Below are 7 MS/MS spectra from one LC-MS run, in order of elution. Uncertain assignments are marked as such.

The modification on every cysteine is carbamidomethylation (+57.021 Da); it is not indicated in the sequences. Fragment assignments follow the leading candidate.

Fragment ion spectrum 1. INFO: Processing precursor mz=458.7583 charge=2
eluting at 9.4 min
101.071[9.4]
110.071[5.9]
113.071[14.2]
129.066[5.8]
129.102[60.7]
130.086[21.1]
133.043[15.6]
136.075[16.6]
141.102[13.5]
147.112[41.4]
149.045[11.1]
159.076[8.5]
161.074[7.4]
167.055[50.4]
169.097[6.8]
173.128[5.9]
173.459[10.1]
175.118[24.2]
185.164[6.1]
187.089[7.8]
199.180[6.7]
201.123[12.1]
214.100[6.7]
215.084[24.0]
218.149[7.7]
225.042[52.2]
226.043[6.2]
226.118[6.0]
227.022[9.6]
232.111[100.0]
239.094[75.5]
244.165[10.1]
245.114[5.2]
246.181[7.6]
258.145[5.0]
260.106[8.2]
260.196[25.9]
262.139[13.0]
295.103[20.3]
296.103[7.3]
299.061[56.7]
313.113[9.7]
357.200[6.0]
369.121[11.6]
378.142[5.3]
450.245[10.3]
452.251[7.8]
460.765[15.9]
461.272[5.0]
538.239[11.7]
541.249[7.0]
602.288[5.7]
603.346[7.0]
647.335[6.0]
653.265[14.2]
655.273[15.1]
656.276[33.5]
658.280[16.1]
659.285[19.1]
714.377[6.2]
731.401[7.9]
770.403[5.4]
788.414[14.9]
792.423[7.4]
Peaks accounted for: 147.11 (y(1) +K), 262.14 (y(2) +D), 788.41 (y(7)), 770.40 (b(7)), 129.10 (y(1)-H2O), 130.09 (y(1)-NH3), 245.11 (y(2)-NH3), 169.10 (b(2)-NH3), 450.25 (precursor-NH3++)
Peptide call: KGNELLDK
Probability correct: 75%
Alternative assignments: KGNEILDK 15%

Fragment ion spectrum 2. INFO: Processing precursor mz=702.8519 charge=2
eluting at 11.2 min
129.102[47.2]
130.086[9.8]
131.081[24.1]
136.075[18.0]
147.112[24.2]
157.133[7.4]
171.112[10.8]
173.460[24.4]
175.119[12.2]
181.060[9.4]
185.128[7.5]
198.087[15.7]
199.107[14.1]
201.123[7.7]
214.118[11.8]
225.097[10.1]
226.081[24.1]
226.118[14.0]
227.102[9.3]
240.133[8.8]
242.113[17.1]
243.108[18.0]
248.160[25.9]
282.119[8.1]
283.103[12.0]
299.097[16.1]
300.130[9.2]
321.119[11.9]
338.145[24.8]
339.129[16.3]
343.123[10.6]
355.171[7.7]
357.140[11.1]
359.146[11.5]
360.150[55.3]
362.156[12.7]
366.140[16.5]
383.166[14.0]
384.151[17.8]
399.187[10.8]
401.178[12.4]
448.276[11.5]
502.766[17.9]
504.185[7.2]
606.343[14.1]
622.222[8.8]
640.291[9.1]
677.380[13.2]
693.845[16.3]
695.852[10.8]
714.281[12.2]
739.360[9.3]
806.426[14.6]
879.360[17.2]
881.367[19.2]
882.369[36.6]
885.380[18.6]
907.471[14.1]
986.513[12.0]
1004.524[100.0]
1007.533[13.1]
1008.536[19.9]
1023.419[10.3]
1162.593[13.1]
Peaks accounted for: 147.11 (y(1) +K), 248.16 (y(2) +T), 448.28 (y(4) +TV), 606.34 (y(6) +SA), 677.38 (y(7) +A), 806.43 (y(8) +E), 907.47 (y(9) +T), 1004.52 (y(10) +P), 502.77 (y(10)++), 1162.59 (y(12) +GT), 243.11 (b(2) +QN), 300.13 (b(3) +G), 401.18 (b(4) +T), 129.10 (y(1)-H2O), 130.09 (y(1)-NH3), 986.51 (y(10)-H2O), 225.10 (b(2)-H2O), 226.08 (b(2)-NH3), 282.12 (b(3)-H2O), 283.10 (b(3)-NH3), 383.17 (b(4)-H2O), 384.15 (b(4)-NH3), 693.85 (precursor-H2O++), 399.19 (internal-PTEA)
Peptide call: QNGTPTEASATVTK
Probability correct: 99%
PTMs: none

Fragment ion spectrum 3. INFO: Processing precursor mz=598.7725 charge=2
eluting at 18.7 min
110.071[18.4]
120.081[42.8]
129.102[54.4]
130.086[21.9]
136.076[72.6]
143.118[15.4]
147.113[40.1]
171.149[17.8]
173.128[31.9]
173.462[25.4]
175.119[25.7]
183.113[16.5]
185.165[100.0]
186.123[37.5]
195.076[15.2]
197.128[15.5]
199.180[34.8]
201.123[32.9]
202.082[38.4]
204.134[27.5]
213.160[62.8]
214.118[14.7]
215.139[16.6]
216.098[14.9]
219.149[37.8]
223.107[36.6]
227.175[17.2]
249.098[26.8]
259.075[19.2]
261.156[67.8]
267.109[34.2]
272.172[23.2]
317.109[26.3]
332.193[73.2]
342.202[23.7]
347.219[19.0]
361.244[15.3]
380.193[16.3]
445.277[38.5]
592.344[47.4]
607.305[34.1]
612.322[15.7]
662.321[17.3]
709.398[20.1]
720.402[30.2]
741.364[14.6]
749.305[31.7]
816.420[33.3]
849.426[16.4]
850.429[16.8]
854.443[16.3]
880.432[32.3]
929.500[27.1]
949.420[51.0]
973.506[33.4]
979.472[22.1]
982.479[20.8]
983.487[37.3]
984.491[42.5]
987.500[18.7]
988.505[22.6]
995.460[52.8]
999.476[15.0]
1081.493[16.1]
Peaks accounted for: 147.11 (y(1) +K), 204.13 (y(2) +G), 261.16 (y(3) +G), 332.19 (y(4) +A), 445.28 (y(5) +L), 592.34 (y(6) +F), 720.40 (y(7) +Q), 880.43 (y(8) +C), 995.46 (y(9) +D), 202.08 (b(2) +SN), 317.11 (b(3) +D), 129.10 (y(1)-H2O), 130.09 (y(1)-NH3), 186.12 (y(2)-H2O), 120.08 (imm. F)
Peptide call: SNDCQFLAGGK
Probability correct: 99%
PTMs: only the fixed ones

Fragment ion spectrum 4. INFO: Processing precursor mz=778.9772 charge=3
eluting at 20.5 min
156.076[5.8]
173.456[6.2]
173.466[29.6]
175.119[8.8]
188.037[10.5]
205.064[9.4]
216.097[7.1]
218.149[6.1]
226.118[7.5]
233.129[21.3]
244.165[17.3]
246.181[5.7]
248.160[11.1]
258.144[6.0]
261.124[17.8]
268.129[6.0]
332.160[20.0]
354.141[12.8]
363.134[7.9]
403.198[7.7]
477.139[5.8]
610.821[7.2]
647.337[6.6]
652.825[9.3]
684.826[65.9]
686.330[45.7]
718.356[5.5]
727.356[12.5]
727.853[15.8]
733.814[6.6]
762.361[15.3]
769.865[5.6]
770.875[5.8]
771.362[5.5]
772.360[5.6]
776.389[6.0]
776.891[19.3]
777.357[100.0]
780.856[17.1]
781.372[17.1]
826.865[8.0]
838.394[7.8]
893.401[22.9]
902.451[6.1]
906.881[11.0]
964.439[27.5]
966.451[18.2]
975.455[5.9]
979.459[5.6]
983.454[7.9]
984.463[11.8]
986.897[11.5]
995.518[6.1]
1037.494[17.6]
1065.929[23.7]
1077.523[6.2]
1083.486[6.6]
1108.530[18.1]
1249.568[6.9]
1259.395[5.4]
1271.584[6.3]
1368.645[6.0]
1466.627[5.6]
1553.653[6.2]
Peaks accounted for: 647.34 (y(5)), 762.36 (y(6) +D), 893.40 (y(7) +M), 964.44 (y(8) +A), 1077.52 (y(9) +I), 1249.57 (y(11) +GD), 1466.63 (y(13) +GC), 733.81 (y(13)++), 1553.65 (y(14) +S), 826.87 (y(15)++ +V), 906.88 (y(16)++ +C), 986.90 (y(17)++ +C), 1065.93 (y(19)++ +GT), 205.06 (b(2) +GM[Oxidation]), 363.13 (b(4) +GT)
Peptide call: GM[Oxidation]GTCCVSGCGDIAMDEENKK
Probability correct: 99%
PTMs: oxidation on M2
Apparently also in the isolation window: STPYAAQM[Oxidation]AAETATK (2+, m/z 778.87): 248.16 (y(2)), 838.39 (y(8)), 966.45 (y(9)), 1037.49 (y(10)), 1108.53 (y(11)), 1271.58 (y(12)), 1368.65 (y(13))

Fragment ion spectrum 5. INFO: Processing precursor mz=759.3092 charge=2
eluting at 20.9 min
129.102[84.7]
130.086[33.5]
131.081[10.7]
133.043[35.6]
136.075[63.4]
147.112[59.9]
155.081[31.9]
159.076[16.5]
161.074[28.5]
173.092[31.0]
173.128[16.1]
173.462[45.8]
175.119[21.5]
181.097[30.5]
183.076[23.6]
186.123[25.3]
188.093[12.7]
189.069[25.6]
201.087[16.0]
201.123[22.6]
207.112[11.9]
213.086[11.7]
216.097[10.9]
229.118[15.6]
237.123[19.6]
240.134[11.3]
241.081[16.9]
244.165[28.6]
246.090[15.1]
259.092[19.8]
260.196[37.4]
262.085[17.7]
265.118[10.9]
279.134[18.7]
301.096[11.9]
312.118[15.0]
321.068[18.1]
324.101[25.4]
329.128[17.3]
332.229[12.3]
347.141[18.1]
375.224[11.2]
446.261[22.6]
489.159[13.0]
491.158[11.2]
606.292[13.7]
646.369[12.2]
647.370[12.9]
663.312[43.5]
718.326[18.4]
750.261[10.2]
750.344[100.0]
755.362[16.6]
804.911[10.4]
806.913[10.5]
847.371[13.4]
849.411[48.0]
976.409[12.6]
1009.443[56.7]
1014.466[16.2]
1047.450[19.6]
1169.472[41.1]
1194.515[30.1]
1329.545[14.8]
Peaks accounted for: 175.12 (y(1) +R), 718.33 (y(6)), 847.37 (y(7) +E), 976.41 (y(8) +E), 1047.45 (y(9) +A), 1194.52 (y(10) +F), 324.10 (b(2) +YC), 133.04 (imm. C(cam)), 136.08 (imm. Y)
Peptide call: YCFAEEGEYHGR
Probability correct: 90%
PTMs: only the fixed ones

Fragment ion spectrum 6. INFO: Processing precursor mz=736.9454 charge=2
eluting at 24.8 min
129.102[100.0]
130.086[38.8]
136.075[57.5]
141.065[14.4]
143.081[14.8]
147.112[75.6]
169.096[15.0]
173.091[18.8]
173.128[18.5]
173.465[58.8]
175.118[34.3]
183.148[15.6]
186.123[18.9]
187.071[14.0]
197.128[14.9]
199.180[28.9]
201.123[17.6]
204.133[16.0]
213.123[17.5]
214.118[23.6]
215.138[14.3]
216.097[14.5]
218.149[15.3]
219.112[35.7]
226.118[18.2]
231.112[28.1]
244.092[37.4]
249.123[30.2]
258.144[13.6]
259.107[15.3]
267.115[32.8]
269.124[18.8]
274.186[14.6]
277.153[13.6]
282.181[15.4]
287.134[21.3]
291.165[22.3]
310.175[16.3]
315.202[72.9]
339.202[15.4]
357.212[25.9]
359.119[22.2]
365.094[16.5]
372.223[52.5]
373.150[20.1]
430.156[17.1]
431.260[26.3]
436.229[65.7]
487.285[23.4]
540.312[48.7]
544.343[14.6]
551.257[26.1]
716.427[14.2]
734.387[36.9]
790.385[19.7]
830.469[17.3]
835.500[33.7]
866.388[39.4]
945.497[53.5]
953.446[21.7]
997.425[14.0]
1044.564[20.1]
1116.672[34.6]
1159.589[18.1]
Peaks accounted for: 147.11 (y(1) +K), 372.22 (y(3) +PQ), 540.31 (y(5) +PA), 835.50 (y(8) +PVV), 1116.67 (y(11) +PIA), 357.21 (b(3) +KVE), 129.10 (y(1)-H2O), 130.09 (y(1)-NH3), 258.14 (y(2)-NH3), 339.20 (b(3)-H2O)
Peptide call: KVEPIAPVVPAPQK
Probability correct: 90%
PTMs: none

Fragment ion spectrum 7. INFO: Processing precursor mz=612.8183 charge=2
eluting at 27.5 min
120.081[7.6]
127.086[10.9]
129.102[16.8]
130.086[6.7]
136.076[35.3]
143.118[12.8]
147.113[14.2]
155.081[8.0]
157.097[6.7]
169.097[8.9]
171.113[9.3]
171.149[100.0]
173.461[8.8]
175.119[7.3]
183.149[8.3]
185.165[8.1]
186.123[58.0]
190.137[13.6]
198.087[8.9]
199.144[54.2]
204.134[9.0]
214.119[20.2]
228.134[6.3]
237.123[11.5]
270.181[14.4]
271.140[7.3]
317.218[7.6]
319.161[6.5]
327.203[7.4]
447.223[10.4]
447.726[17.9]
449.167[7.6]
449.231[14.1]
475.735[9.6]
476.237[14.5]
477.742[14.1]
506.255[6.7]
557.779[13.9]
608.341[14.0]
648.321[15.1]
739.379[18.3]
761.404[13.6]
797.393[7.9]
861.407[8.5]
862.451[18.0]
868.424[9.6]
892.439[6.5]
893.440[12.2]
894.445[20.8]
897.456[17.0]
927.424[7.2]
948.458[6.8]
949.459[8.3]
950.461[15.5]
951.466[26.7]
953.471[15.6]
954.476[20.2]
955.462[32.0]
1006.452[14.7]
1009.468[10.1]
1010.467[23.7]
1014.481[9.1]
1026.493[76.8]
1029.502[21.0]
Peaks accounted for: 147.11 (y(1) +K), 317.22 (y(3) +AV), 608.34 (y(6) +GAY), 739.38 (y(7) +M), 868.42 (y(8) +E), 955.46 (y(9) +S), 1026.49 (y(10) +A), 199.14 (b(2) +VV), 270.18 (b(3) +A), 129.10 (y(1)-H2O), 130.09 (y(1)-NH3), 1009.47 (y(10)-NH3), 171.15 (a(2)), 136.08 (imm. Y)
Peptide call: VVASEMGAYAVK
Probability correct: 99%
PTMs: none

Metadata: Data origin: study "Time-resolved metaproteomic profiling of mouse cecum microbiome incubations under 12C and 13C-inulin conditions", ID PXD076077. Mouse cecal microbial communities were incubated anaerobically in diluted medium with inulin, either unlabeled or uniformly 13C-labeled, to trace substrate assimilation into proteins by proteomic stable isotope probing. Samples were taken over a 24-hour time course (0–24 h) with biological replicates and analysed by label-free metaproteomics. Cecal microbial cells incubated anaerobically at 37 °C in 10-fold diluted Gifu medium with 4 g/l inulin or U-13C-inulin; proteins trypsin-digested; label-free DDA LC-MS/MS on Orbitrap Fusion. Digestion of the proteins employed trypsin. The fragmentation method was HCD, and the measurements were made on Orbitrap Fusion.